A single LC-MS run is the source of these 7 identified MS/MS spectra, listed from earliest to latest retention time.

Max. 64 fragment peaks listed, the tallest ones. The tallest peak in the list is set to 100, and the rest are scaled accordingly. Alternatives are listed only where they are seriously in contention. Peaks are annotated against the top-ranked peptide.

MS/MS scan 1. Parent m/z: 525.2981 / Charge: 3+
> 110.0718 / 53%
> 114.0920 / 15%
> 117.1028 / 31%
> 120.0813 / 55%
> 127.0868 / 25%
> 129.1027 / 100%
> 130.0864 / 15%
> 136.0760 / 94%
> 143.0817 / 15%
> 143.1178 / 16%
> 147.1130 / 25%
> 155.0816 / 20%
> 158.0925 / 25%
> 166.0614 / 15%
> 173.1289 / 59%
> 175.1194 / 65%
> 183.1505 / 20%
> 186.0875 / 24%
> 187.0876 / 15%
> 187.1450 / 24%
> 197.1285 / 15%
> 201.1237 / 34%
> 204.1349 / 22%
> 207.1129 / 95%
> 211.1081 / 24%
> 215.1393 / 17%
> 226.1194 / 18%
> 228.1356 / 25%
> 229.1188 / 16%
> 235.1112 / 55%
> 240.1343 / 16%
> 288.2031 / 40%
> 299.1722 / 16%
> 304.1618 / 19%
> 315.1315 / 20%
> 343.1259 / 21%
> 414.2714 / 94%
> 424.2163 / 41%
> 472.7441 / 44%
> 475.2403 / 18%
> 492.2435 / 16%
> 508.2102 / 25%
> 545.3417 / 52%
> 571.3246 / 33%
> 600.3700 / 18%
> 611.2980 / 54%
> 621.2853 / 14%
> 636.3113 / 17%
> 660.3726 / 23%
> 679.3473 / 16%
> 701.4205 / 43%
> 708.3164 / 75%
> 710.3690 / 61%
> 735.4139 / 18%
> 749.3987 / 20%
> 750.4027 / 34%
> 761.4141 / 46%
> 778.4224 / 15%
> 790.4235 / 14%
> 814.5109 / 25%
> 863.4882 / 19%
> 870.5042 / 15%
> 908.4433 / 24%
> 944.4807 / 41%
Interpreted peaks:
147.1130 → y1
545.3417 → y4
660.3726 → y5
761.4141 → y6
215.1393 → b2
129.1027 → y1-18
130.0864 → y1-17
197.1285 → b2-18
187.1450 → a2
Suggested sequence: LTEKDLLTDIREK - 90%
Mods: none
Theoretical neutral mass: 1572.8723 Da

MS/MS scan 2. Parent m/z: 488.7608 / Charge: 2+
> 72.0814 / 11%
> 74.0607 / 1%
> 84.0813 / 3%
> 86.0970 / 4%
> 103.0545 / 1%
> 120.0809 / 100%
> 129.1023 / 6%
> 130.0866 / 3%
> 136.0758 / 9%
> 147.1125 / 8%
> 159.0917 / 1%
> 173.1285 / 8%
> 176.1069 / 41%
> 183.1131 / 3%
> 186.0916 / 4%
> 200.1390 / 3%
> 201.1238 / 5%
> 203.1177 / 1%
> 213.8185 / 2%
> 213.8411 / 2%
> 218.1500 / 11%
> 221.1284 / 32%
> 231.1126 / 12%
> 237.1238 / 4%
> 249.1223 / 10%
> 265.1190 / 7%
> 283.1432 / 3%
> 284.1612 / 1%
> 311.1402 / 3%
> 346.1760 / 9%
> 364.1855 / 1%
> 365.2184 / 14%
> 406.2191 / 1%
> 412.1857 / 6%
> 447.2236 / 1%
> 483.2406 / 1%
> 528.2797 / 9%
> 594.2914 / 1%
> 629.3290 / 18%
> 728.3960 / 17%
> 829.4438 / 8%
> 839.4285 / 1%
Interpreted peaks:
147.1125 → y1
218.1500 → y2
365.2184 → y3
528.2797 → y4
629.3290 → y5
728.3960 → y6
829.4438 → y7
249.1223 → b2
129.1023 → y1-18
130.0866 → y1-17
200.1390 → y2-18
201.1238 → y2-17
406.2191 → y7-18^2
231.1126 → b2-18
594.2914 → b5-18
221.1284 → a2
237.1238 → int(TY-28)
265.1190 → int(TY)
283.1432 → int(YF-28)
311.1402 → int(YF)
346.1760 → int(VTY-18)
364.1855 → int(VTY)
412.1857 → int(TYF)
72.0814 → V immonium
74.0607 → T immonium
84.0813 → K-17 immonium
120.0809 → F immonium
136.0758 → Y immonium
Suggested sequence: FTVTYFAK - 99%
Mods: none
Theoretical neutral mass: 975.5066 Da

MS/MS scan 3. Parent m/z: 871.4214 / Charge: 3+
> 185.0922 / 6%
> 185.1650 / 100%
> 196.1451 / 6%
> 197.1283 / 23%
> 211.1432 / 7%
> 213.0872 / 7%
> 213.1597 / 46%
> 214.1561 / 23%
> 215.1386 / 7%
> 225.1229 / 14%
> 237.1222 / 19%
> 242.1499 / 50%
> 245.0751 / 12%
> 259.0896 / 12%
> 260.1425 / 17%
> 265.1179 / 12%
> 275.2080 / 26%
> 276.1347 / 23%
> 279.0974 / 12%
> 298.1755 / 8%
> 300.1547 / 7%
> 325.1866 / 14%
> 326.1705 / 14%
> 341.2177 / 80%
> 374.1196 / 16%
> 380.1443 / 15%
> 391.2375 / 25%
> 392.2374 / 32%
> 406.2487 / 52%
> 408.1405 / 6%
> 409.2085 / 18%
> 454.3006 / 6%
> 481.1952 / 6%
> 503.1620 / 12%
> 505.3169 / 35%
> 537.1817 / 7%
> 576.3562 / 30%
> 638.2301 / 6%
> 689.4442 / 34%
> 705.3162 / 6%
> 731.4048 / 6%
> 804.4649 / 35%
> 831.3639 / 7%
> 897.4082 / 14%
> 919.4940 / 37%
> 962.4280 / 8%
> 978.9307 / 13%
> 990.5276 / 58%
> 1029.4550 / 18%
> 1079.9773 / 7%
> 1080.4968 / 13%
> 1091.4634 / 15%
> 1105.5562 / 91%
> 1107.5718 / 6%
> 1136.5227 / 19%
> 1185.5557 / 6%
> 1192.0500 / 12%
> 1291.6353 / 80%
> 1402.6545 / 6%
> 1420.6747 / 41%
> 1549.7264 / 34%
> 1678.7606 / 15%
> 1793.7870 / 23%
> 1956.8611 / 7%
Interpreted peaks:
275.2080 → y2
406.2487 → y3
505.3169 → y4
576.3562 → y5
689.4442 → y6
804.4649 → y7
919.4940 → y8
990.5276 → y9
1105.5562 → y10
1291.6353 → y11
1420.6747 → y12
1549.7264 → y13
1678.7606 → y14
1793.7870 → y15
897.4082 → y15^2
1956.8611 → y16
978.9307 → y16^2
1029.4550 → y17^2
1079.9773 → y18^2
1136.5227 → y19^2
213.1597 → b2
341.2177 → b3
454.3006 → b4
1402.6545 → y12-18
831.3639 → y14-17^2
1192.0500 → y20-17^2
185.1650 → a2
197.1283 → int(LT-18)
214.1561 → int(LQ-28)
215.1386 → int(LT)
237.1222 → int(TY-28)
242.1499 → int(LQ)
245.0751 → int(DE)
260.1425 → int(MK)
265.1179 → int(TY)
279.0974 → int(YD)
300.1547 → int(DLA)
374.1196 → int(DEE)
380.1443 → int(TYD)
408.1405 → int(YDE)
481.1952 → int(TTYD)
503.1620 → int(DEEE)
537.1817 → int(YDEE)
Suggested sequence: VLQLTTYDEEEWDADDLAVMKK - 99%
Mods: none
Theoretical neutral mass: 2611.2364 Da

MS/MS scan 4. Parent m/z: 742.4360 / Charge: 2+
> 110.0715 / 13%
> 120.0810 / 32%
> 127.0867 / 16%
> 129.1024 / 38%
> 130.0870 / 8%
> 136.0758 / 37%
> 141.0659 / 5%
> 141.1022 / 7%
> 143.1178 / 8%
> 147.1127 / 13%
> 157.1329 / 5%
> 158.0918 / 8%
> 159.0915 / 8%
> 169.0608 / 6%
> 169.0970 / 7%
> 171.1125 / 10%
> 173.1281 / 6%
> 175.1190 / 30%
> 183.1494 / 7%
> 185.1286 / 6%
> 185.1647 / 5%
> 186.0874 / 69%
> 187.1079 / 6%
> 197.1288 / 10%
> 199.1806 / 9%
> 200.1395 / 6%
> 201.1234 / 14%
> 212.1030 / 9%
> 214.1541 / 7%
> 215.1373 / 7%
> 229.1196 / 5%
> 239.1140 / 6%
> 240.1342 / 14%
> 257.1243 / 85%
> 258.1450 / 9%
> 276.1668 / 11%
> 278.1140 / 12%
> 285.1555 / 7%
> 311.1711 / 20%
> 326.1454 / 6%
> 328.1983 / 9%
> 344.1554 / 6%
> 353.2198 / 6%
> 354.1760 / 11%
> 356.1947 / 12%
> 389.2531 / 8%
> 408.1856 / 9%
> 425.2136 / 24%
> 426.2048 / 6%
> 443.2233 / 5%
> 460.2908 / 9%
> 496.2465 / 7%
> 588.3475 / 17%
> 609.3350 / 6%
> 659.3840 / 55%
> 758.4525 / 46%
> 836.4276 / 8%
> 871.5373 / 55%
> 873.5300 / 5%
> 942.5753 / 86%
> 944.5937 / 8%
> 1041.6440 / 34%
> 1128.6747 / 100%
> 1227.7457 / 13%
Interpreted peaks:
175.1190 → y1
276.1668 → y2
389.2531 → y3
460.2908 → y4
588.3475 → y5
659.3840 → y6
758.4525 → y7
871.5373 → y8
942.5753 → y9
1041.6440 → y10
1128.6747 → y11
1227.7457 → y12
186.0874 → b2
257.1243 → b3
356.1947 → b4
443.2233 → b5
169.0608 → b2-17
239.1140 → b3-18
425.2136 → b5-18
158.0918 → a2
328.1983 → a4
143.1178 → int(AV-28)
157.1329 → int(AL-28)
169.0970 → int(VS-18)
171.1125 → int(AV)
185.1286 → int(AL)
187.1079 → int(VS)
197.1288 → int(LT-18)
215.1373 → int(LT)
240.1342 → int(AVS-18)
258.1450 → int(AVS)
285.1555 → int(NAV)
Suggested sequence: ANAVSVALVAQALTR - 99%
Mods: none
Theoretical neutral mass: 1482.8518 Da

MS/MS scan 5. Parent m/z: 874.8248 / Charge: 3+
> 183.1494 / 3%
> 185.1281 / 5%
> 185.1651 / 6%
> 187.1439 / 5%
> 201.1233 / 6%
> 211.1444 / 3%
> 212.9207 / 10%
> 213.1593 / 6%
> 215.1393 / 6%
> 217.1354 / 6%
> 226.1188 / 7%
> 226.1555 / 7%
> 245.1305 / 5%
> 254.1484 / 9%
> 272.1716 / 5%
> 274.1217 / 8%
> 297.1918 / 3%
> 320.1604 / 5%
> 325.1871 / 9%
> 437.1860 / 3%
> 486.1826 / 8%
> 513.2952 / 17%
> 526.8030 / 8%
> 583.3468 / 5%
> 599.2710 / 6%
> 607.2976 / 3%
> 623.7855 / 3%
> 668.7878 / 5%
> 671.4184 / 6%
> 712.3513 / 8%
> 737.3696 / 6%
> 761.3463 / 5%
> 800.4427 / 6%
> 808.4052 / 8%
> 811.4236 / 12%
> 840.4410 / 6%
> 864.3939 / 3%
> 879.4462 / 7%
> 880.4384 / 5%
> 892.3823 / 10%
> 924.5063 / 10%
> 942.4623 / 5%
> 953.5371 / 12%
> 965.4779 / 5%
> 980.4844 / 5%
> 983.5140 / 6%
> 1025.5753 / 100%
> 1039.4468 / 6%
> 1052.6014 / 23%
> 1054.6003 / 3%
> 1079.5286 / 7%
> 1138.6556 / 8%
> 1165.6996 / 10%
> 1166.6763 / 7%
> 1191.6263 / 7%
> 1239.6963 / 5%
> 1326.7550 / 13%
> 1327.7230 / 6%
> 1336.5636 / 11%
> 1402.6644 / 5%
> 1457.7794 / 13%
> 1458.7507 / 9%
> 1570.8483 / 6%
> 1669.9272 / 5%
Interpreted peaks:
272.1716 → y2
671.4184 → y6
1025.5753 → y9
513.2952 → y9^2
1138.6556 → y10
1239.6963 → y11
1326.7550 → y12
1457.7794 → y13
1570.8483 → y14
1669.9272 → y15
840.4410 → b8
953.5371 → b9
1052.6014 → b10
526.8030 → b10^2
1165.6996 → b11
583.3468 → b11^2
183.1494 → int(IP-28)
185.1281 → int(LA)
185.1651 → int(LV-28)
187.1439 → int(TI-28)
211.1444 → int(IP)
213.1593 → int(LV)
215.1393 → int(TI)
217.1354 → int(IM-28)
226.1188 → int(PQ)
226.1555 → int(KP)
245.1305 → int(IM)
486.1826 → int(PSDAD)
599.2710 → int(PSDADI)
Suggested sequence: KIPSDADILVIMSTIPQELASKPR - 90%
Mods: none
Theoretical neutral mass: 2621.4462 Da

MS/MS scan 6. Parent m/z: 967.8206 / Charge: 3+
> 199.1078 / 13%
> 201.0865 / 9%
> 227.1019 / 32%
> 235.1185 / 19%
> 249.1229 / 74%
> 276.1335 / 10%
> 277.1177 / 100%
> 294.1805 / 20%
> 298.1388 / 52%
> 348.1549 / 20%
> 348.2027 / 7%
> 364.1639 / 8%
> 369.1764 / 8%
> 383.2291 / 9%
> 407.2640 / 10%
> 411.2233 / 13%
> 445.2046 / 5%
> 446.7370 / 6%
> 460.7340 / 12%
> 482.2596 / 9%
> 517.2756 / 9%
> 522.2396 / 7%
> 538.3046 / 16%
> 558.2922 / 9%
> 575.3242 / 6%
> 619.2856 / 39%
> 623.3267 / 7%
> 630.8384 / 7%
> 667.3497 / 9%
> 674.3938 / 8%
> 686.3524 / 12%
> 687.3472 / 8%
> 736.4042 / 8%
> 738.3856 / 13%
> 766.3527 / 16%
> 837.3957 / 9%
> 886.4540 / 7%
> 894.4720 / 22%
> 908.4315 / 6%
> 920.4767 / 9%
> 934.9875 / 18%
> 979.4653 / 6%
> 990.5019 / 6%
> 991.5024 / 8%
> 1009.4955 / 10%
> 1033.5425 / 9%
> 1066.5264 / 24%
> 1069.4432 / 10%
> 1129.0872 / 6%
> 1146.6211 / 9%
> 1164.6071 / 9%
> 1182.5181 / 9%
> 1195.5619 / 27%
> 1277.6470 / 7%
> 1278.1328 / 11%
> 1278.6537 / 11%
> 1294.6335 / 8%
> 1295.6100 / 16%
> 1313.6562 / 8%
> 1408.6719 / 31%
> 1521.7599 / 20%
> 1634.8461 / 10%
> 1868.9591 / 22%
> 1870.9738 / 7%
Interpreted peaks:
294.1805 → y2
407.2640 → y3
538.3046 → y4
667.3497 → y5
738.3856 → y6
894.4720 → y8
1009.4955 → y9
1066.5264 → y10
1195.5619 → y11
1294.6335 → y12
1408.6719 → y13
1521.7599 → y14
1634.8461 → y15
886.4540 → y16^2
1868.9591 → y17
934.9875 → y17^2
1129.0872 → y20^2
1164.6071 → y21^2
1277.6470 → y23^2
277.1177 → b2
348.1549 → b3
445.2046 → b4
991.5024 → y9-18
990.5019 → y18-17^2
249.1229 → a2
199.1078 → int(PE-28)
201.0865 → int(EA)
227.1019 → int(PE)
235.1185 → int(PH)
276.1335 → int(FQ)
298.1388 → int(EAP)
348.2027 → int(PHL)
369.1764 → int(APEA)
411.2233 → int(PEAL)
558.2922 → int(PEALF)
674.3938 → int(PHLINV)
686.3524 → int(PEALFQ)
Suggested sequence: FEAPEALFQPHLINVEGDGVAEMLFK - 99%
Mods: none
Theoretical neutral mass: 2900.4419 Da

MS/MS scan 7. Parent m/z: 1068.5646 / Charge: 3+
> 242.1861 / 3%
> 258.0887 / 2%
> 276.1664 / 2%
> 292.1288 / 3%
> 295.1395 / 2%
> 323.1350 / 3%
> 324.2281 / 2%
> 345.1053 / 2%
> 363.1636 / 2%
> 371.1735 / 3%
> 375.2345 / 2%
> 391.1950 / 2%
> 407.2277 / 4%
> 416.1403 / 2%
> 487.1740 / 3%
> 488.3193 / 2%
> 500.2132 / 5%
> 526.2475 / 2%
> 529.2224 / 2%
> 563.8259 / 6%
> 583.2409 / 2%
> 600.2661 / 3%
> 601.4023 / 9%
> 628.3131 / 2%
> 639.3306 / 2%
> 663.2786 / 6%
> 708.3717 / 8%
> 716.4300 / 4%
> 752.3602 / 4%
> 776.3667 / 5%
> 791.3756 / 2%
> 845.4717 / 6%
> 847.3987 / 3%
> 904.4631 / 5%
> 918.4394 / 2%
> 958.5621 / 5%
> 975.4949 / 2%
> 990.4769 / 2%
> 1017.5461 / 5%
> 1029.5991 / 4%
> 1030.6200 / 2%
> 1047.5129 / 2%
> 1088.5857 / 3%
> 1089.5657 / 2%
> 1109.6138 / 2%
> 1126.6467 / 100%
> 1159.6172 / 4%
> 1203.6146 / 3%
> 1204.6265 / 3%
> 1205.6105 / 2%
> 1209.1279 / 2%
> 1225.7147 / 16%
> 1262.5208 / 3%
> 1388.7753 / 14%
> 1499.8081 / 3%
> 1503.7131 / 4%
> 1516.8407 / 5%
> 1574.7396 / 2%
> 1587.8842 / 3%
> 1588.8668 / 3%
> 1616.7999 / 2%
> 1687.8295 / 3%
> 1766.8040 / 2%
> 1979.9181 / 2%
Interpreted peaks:
276.1664 → y2
375.2345 → y3
488.3193 → y4
601.4023 → y5
716.4300 → y6
845.4717 → y7
958.5621 → y8
1029.5991 → y9
1126.6467 → y10
563.8259 → y10^2
1225.7147 → y11
1388.7753 → y12
1516.8407 → y13
1587.8842 → y14
242.1861 → b2
904.4631 → b7
1017.5461 → b8
1088.5857 → b9
1159.6172 → b10
1503.7131 → b13
752.3602 → b13^2
1616.7999 → b14
1687.8295 → b15
1109.6138 → y10-17
1499.8081 → y13-17
258.0887 → int(PC(+57.02))
292.1288 → int(QY)
345.1053 → int(NDD)
363.1636 → int(AQY)
371.1735 → int(PC(+57.02)I)
391.1950 → int(QYV)
416.1403 → int(ANDD)
500.2132 → int(PC(+57.02)IE)
526.2475 → int(PALED)
639.3306 → int(PALEDI)
663.2786 → int(PC(+57.02)IEY)
776.3667 → int(PC(+57.02)IEYI)
Suggested sequence: IKPC(+57.02)IEYIAANDDLAQYVPALEDIIVTR - 98%
Mods: carbamidomethylation on C4
Theoretical neutral mass: 3202.6584 Da

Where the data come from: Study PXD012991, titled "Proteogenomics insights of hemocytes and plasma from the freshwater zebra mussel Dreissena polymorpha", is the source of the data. The biological material was derived from Dreissena polymorpha. Protease for the digest: trypsin. Acquisition instrument: Q Exactive.